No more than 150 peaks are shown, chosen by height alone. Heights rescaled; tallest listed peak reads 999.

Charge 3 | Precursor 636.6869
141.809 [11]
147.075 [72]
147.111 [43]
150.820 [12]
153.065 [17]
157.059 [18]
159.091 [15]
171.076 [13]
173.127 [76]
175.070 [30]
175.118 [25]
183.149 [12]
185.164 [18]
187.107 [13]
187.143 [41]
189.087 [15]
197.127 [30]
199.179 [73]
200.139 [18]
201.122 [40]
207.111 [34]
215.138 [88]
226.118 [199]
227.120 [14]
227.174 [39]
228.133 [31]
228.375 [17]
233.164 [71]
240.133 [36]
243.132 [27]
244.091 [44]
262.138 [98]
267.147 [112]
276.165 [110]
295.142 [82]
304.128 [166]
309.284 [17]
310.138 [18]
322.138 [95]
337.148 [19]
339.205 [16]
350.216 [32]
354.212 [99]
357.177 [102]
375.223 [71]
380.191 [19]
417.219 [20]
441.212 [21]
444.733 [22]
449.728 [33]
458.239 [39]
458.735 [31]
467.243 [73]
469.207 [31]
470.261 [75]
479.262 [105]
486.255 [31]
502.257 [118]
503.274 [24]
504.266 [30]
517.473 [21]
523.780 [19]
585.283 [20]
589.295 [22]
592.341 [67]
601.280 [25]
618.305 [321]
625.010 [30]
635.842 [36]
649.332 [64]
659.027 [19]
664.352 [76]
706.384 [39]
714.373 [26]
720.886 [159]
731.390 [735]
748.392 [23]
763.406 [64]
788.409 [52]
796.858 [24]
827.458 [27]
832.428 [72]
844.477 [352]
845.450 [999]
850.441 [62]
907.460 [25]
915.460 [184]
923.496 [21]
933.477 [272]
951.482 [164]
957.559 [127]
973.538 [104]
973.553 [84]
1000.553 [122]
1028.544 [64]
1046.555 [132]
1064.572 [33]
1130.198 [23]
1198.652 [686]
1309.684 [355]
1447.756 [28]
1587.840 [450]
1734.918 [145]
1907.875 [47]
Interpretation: LVHELNGSTLIINEIDK (prob. 0.99)
Modifications: none
Bonds covered: 14 of 16
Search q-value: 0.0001
Protein: Bromodomain adjacent to zinc finger domain protein 2A (BAZ2A, Q9UIF9)
Measured neutral mass: 1907.039 Da
Order not fixed by the main ion series: L1-H3
Ion assignments: y(1)+ at 147.11; a(2)+ at 185.16; b(4)++ at 240.13; y(2)+ at 262.14; b(3)+ at 350.22; int(ELN) at 357.18; y(3)+ at 375.22; int(HEL) at 380.19; b(9)-H2O++ at 467.24; int(IINE) at 470.26; b(4)+ at 479.26; y(4)-H2O+ at 486.26; y(4)+ at 504.27; b(10)-H2O++ at 523.78; b(5)+ at 592.34; y(5)-NH3+ at 601.28; y(5)+ at 618.31; b(6)+ at 706.38; y(6)-NH3+ at 714.37; y(6)+ at 731.39; b(7)+ at 763.41; y(7)-NH3+ at 827.46; b(8)-H2O+ at 832.43; y(7)+ at 844.48; b(8)+ at 850.44; b(9)-H2O+ at 933.48; b(9)+ at 951.48; y(8)+ at 957.56; b(10)-H2O+ at 1046.56; b(10)+ at 1064.57

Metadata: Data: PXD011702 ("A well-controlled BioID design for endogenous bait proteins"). Organism: Homo sapiens. HCT116 cells, doxorubicin 1 µM and biotin 50 µM for 24 h, RIPA lysis, streptavidin bead enrichment of biotinylated proteins, on-bead trypsin digestion, label-free LC-MS/MS on Q Exactive (HCD). The sample: strain: HCT116; material: cells; treatment: doxorubicin and biotin; dose: doxorubicin 1 µM; biotin 50 µM; time: 24 h; medium: McCoy's 5A with dialyzed FBS; extract: streptavidin enrichment of biotinylated proteins. The enzyme used for digestion was trypsin. Measured on Q Exactive. Note that fragments of known charge are reported as if singly charged.